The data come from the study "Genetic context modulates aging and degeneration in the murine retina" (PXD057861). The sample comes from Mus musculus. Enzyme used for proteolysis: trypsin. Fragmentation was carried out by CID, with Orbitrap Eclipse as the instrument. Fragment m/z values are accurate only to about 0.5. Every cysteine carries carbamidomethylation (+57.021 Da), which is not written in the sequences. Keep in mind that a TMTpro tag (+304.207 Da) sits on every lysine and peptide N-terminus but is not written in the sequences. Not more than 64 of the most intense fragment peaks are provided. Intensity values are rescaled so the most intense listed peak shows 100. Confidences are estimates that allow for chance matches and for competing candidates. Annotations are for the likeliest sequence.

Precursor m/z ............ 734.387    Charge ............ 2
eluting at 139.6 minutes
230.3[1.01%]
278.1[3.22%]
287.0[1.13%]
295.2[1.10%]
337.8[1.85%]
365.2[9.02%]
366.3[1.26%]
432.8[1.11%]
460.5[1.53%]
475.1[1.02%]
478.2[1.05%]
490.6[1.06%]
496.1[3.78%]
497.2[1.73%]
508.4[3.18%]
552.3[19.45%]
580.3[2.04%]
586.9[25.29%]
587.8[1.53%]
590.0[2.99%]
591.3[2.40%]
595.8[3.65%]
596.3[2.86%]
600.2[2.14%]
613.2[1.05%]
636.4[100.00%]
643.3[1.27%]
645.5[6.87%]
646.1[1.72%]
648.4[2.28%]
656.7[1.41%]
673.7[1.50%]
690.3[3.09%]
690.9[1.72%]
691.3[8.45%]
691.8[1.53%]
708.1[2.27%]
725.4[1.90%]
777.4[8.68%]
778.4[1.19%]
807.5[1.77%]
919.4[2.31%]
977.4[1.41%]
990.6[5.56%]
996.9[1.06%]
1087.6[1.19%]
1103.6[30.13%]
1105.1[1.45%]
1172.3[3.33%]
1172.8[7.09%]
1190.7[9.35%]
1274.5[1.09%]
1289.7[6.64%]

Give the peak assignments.
278.1 [y2], 365.2 [y3], 366.3 [y3+i], 691.3 [b3], 777.4 [y7], 778.4 [y7+i], 919.4 [b5], 990.6 [b6], 1103.6 [b7], 1172.8 [b8-18], 1190.7 [b8], 1289.7 [b9]

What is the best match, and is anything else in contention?
WSLPMALSVC
Confidence: secure, 99%

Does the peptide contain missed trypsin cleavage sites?
No, none.

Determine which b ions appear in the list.
b3, b5, b6, b7, b8 and b9.

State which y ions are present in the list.
y2, y3 and y7.